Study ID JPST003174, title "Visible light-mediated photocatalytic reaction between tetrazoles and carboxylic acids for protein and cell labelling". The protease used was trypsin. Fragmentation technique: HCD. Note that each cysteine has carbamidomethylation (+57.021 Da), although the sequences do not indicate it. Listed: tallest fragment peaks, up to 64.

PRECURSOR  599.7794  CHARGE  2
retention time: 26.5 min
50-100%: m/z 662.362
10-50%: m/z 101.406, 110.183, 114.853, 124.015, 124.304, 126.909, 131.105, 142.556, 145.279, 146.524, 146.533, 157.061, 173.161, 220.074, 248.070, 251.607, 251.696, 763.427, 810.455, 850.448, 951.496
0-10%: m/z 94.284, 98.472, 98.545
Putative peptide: CSTSTPGVYAR (confidence 0.75); alternatively anything else (confidence 0.25)
Neutral mass: 1197.544 Da
Explained peaks:
y6 662.362
y8 850.448
y9 951.496
b2 248.070
a2 220.074